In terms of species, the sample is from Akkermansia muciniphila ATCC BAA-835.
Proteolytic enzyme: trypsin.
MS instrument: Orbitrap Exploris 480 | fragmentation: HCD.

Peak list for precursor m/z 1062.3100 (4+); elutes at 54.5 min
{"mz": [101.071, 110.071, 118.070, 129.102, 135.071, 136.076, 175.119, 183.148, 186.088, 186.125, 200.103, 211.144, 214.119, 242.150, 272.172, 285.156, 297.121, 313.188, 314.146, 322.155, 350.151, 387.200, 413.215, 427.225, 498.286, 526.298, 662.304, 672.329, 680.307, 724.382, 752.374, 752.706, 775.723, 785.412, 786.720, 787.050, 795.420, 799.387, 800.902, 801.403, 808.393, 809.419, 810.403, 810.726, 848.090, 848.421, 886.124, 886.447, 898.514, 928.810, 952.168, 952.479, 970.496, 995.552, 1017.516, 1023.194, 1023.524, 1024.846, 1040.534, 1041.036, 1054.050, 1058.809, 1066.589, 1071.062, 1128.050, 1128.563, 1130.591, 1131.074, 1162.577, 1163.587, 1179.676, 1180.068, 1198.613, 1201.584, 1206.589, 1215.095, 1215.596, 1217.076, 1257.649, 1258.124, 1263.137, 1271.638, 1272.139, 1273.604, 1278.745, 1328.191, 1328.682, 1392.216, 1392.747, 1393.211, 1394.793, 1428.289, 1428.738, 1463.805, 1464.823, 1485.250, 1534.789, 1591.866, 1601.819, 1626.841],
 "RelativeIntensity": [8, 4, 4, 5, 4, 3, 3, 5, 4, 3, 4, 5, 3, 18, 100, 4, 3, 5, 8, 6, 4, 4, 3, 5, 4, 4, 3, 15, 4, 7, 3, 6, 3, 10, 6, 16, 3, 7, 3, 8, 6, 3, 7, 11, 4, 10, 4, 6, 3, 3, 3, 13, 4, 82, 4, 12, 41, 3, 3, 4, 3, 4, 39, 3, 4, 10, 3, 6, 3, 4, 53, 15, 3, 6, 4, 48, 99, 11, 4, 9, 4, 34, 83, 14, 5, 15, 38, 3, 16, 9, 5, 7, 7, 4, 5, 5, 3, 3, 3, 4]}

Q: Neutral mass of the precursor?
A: The calculation (m/z − 1.00728) × 4 returns 4245.211 Da.

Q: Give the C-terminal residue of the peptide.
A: Arginine (R).

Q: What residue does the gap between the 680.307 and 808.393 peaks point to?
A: Measured gap 128.086 versus residue mass 128.095: a match to lysine (K).

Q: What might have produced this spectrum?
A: WYSATAKPGTFPVGHPIESLDCAILQANVLAPILGIDDPR, probability 0.99

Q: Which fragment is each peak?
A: 175.12 is y1, 272.17 is y2, 387.20 is y3, 672.33 is y6, 785.41 is y7, 898.51 is y8, 995.55 is y9, 498.29 is y9²⁺, 1066.59 is y10, 1179.68 is y11, 1278.75 is y12, 1463.81 is y14, 1591.87 is y15, 1054.05 is y20²⁺, 350.15 is b2, 680.31 is b6, 808.39 is b7, 800.90 is b15²⁺, 970.50 is b18²⁺, 1128.05 is b21²⁺, 752.37 is b21³⁺, 786.72 is b22³⁺, 1215.10 is b23²⁺, 810.40 is b23³⁺, 1271.64 is b24²⁺, 848.09 is b24³⁺, 1328.19 is b25²⁺, 1392.22 is b26²⁺, 1023.19 is b29³⁺, 662.30 is b6-H2O, 1206.59 is b23-NH3²⁺, 1263.14 is b24-NH3²⁺, 322.16 is a2, 183.15 is int. PI-CO, 186.09 is int. AN, 186.13 is int. NV-CO, 200.10 is int. QA, 211.14 is int. PI, 214.12 is int. NV, 242.15 is int. LQ, 285.16 is int. ANV, 313.19 is int. LQA, 314.15 is int. QAN, 413.22 is int. QANV, 101.07 is Q immonium, 110.07 is H immonium, 136.08 is Y immonium, 752.71 is b21³⁺+i, 787.05 is b22³⁺+i, 848.42 is b24³⁺+i, 1023.52 is b29³⁺+i, 1215.60 is b23²⁺+i, 1272.14 is b24²⁺+i, 1328.68 is b25²⁺+i

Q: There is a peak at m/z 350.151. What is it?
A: The peak at m/z 350.151 is assigned to b2, which represents the first 2 residues (WY), charge 1+.

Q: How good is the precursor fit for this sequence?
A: Calculated m/z 1062.3056 implies an error of +4.2 ppm.

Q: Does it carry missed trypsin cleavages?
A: No missed sites.

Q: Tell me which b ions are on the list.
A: b2, b6, b7, b15, b18, b21, b22, b23, b24, b25, b26 and b29.